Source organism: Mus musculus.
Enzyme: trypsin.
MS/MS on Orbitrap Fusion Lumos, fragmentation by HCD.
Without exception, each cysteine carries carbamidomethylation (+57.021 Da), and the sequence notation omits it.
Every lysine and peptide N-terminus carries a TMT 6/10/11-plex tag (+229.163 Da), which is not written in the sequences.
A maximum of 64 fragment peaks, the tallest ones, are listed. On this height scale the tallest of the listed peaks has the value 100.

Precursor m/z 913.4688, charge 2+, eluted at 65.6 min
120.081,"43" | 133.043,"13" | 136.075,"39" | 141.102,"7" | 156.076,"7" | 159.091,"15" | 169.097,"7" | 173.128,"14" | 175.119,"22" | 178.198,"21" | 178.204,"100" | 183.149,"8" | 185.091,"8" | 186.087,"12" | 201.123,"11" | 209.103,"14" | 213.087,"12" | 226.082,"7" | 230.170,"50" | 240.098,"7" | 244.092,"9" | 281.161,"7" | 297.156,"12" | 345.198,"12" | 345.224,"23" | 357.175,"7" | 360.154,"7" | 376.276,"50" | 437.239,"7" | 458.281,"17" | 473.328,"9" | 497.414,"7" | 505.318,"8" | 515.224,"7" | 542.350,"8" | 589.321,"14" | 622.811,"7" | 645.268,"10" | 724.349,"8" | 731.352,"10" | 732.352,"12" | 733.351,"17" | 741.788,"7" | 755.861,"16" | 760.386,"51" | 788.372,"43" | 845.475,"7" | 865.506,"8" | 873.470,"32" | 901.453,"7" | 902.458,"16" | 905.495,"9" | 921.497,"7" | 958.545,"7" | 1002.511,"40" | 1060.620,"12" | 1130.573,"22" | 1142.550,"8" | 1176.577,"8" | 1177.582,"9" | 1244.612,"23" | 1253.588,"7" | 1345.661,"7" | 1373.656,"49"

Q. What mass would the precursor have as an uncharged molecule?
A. Mass (neutral) 1824.923 Da, computed as (m/z − 1.00728) × 2.

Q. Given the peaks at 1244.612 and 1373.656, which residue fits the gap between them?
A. The observed gap, 129.044, agrees with the residue mass of glutamate (E), 129.043.

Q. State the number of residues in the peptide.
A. 14 amino acid residues.

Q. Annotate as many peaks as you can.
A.
345.20	b_1 +D
458.28	b_2 +L
589.32	b_3 +M
760.39	b_5 +GN
873.47	b_6 +I
1002.51	b_7 +E
1130.57	b_8 +Q
1244.61	b_9 +N
1373.66	b_10 +E
755.86	b_11++ +H
845.48	a_6
1345.66	a_10
357.18	int. NIE
230.17	tag ion

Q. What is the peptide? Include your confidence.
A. DLMGNIEQNEHAII (very strong, 99%)